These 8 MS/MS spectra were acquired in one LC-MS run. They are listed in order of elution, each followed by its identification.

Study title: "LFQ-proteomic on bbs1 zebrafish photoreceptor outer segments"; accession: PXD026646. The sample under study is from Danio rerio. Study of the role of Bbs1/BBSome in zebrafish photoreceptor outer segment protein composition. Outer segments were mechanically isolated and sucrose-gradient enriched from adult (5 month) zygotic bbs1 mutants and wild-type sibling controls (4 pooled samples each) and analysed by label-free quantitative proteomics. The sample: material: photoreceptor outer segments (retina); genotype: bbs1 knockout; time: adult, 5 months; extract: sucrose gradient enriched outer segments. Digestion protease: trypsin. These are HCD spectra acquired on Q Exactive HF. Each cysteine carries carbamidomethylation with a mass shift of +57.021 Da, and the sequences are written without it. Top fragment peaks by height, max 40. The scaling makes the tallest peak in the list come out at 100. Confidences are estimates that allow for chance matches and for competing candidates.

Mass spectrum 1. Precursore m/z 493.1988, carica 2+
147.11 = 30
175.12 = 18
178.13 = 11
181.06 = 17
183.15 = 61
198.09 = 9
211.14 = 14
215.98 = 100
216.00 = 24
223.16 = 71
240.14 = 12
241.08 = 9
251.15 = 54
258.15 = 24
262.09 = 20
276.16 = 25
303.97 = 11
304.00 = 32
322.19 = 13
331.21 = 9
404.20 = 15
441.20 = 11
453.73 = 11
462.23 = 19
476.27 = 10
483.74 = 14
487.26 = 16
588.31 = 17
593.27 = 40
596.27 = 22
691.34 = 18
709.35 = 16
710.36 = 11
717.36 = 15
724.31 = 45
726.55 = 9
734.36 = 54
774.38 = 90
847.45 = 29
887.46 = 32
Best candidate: NM(+15.99)MMESAR - 0.90
Calculated monoisotopic mass: 984.3827 Da | Explained intensity: 14%
Matched peaks: 175.12 -> y1, 198.09 -> b2-CH4SO, 262.09 -> b2, 462.23 -> y4, 593.27 -> y5, 724.31 -> y6
Likely also present: HIEESIEK, 2+, precursor 492.75. Ions: 147.11 -> y1, 251.15 -> b2, 276.16 -> y2, 476.27 -> y4, 596.27 -> b5, 709.35 -> b6, 734.36 -> y6

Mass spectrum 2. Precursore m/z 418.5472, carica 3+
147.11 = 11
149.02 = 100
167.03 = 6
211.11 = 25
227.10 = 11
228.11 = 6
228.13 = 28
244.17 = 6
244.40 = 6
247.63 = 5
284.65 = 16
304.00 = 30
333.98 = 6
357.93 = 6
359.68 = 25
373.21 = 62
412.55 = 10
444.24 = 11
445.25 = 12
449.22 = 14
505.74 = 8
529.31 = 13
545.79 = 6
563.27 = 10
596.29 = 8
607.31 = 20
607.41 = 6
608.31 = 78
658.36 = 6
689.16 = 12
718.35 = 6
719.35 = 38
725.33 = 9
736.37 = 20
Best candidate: YREFEERPK - 0.90
Calculated monoisotopic mass: 1252.6200 Da | Explained intensity: 14%
Matched peaks: 147.11 -> y1, 244.17 -> y2, 412.55 -> precursor-H2O+++, 449.22 -> b3, 505.74 -> b7++, 529.31 -> y4, 545.79 -> y8++, 596.29 -> b4, 658.36 -> y5, 725.33 -> b5

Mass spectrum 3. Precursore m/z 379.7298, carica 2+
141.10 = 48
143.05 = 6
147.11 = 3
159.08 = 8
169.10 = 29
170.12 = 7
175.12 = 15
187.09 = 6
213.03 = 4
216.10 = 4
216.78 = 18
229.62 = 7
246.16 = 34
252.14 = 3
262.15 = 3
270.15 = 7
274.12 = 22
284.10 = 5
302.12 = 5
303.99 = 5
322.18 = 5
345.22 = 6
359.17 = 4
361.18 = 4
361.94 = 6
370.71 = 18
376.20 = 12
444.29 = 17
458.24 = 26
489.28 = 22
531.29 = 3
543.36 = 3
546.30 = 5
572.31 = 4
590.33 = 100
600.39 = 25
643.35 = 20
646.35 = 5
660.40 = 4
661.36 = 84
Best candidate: SAGVVGIR - 0.90
Calculated monoisotopic mass: 757.4446 Da | Explained intensity: 13%
Matched peaks: 159.08 -> b2, 175.12 -> y1, 216.10 -> b3, 345.22 -> y3, 444.29 -> y4, 543.36 -> y5, 600.39 -> y6

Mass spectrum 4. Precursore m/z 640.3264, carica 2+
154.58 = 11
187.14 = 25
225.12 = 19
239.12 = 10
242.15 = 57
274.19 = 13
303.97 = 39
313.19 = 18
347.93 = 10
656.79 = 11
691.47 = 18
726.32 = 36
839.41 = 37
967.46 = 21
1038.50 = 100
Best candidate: LQAQIYQMER - 0.90
Calculated monoisotopic mass: 1278.6391 Da | Explained intensity: 68%
Matched peaks: 225.12 -> b2-NH3, 242.15 -> b2, 313.19 -> b3, 726.32 -> y5, 839.41 -> y6, 967.46 -> y7, 1038.50 -> y8

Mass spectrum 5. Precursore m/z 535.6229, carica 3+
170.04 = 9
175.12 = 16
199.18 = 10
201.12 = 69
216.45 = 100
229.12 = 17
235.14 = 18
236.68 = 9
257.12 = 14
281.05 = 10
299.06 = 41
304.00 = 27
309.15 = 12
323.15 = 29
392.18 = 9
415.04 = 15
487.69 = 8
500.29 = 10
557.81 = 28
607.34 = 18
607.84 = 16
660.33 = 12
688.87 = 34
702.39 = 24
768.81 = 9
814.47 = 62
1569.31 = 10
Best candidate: DLYVDGKPNTELLK - 0.90
Calculated monoisotopic mass: 1603.8457 Da | Explained intensity: 39%
Matched peaks: 201.12 -> a2, 229.12 -> b2, 392.18 -> b3, 500.29 -> y9++, 557.81 -> y10++, 607.34 -> y11++, 688.87 -> y12++, 814.47 -> y7

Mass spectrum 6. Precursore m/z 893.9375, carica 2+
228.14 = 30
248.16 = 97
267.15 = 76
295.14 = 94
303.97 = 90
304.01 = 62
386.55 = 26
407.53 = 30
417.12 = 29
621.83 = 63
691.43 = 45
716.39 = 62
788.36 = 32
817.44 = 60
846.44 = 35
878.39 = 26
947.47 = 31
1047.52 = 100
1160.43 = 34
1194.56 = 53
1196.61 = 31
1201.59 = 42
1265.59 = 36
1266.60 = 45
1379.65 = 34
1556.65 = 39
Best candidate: FFLNAM(+15.99)TETGSGPAVTK - 0.99
Calculated monoisotopic mass: 1785.8607 Da | Explained intensity: 51%
Matched peaks: 248.16 -> y2, 267.15 -> a2, 295.14 -> b2, 716.39 -> y8, 817.44 -> y9, 1047.52 -> y11, 1194.56 -> y12, 1265.59 -> y13, 1266.60 -> y13 iso1, 1379.65 -> y14

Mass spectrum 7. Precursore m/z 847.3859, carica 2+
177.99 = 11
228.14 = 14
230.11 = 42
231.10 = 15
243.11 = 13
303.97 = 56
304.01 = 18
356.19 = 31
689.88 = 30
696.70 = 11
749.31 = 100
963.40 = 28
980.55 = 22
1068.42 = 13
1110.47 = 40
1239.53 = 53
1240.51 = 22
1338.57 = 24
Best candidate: LNQVEFDVPMCEGR - 0.90
Calculated monoisotopic mass: 1692.7600 Da | Explained intensity: 46%
Matched peaks: 228.14 -> b2, 243.11 -> internal NQ, 356.19 -> b3, 749.31 -> y6, 963.40 -> y8, 1110.47 -> y9, 1338.57 -> y11

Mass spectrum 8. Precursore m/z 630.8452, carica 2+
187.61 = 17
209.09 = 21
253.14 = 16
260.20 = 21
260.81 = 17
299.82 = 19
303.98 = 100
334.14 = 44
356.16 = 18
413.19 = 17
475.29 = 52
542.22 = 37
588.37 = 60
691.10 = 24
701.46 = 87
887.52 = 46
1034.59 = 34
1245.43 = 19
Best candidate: EPFGEILSQLK - 0.99
Calculated monoisotopic mass: 1259.6762 Da | Explained intensity: 67%
Matched peaks: 209.09 -> b2-H2O, 260.20 -> y2, 334.14 -> internal FGE, 356.16 -> b3-H2O, 413.19 -> b4-H2O, 475.29 -> y4, 542.22 -> b5-H2O, 588.37 -> y5, 701.46 -> y6, 887.52 -> y8, 1034.59 -> y9